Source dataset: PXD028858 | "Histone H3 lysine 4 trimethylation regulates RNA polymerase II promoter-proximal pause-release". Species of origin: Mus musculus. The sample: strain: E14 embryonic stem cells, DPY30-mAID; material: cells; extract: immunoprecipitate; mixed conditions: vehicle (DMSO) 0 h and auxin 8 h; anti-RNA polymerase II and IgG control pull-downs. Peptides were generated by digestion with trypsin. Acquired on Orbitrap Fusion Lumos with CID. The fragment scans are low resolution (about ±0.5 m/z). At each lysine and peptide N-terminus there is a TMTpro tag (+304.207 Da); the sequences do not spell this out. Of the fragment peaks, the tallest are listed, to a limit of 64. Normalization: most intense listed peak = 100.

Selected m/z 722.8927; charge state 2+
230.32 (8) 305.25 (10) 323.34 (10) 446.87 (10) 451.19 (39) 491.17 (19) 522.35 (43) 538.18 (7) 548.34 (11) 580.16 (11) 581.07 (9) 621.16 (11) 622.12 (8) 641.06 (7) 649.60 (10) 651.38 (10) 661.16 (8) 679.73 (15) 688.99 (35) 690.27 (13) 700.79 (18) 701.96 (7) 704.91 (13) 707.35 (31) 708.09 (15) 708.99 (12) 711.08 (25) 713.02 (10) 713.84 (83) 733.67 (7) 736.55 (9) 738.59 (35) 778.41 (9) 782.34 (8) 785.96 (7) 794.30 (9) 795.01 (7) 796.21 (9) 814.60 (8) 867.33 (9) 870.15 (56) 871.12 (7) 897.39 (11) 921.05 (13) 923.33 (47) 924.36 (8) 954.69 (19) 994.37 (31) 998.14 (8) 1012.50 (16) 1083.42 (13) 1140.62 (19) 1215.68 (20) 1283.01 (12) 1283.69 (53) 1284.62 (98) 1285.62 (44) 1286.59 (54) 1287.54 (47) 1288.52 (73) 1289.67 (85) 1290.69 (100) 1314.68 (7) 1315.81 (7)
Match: GESESEAK (confidence 99%)
PTMs: only the fixed ones
Formula: C48[13C]14H103N11[15N]4O23
Theoretical neutral mass: 1443.7702 Da
Mass error: +0.4 ppm
Explained intensity: 27%
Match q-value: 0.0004
Species: Mus musculus
Observed mass: 1443.771 Da
Residues whose order the peaks leave open: none
Interpreted peaks: 451.19 is y1, 522.35 is y2, 651.38 is y3, 738.59 is y4, 867.33 is y5, 954.69 is y6, 1083.42 is y7, 491.17 is b2, 707.35 is b4, 794.30 is b5, 923.33 is b6, 994.37 is b7, 713.84 is parent-H2O++, 924.36 is b6 13C